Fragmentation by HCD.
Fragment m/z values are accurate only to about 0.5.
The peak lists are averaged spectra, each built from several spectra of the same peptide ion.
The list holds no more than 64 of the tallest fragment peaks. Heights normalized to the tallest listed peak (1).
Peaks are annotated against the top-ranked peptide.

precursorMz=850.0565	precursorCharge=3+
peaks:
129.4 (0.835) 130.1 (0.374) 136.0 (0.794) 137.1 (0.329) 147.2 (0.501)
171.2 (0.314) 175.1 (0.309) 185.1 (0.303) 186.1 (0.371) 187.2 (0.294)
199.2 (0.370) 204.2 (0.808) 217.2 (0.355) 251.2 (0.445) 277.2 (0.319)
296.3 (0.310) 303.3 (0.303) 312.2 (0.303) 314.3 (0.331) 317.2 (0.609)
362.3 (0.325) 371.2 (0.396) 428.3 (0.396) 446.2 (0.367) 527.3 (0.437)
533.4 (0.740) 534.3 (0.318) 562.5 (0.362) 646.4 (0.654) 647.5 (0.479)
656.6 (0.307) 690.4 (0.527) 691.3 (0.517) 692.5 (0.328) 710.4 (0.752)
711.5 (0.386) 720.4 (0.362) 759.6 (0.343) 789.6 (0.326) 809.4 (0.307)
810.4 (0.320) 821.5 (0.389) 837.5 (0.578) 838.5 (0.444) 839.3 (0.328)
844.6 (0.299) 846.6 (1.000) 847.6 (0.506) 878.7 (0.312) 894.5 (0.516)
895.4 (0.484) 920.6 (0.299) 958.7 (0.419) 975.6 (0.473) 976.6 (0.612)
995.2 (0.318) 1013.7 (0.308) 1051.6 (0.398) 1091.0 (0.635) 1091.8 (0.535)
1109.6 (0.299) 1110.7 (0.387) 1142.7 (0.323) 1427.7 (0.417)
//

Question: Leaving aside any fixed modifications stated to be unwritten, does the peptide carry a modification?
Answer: Yes, as follows: oxidation on M4.

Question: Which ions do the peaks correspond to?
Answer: y(1) +K = 147.2; y(2) +G = 204.2; y(3) +I = 317.2; y(4) +E = 446.2; y(5) +S = 533.4; y(6) +L = 646.4; y(7) +L = 759.6; y(8) +S = 846.6; y(9) +E = 975.6; b(2) +HL = 251.2; b(4) +EM(+15.99) = 527.3; b(5) +Y = 690.4; b(6) +F = 837.5; b(7) +G = 894.5; b(11)^2+ = 656.6; b(3)-H2O = 362.3; imm Y = 136.0; y(5) 13C = 534.3; y(8) 13C = 847.6

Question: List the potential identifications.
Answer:
1) HLEM(+15.99)YFGSTNDDFESLLSEIGK - 0.99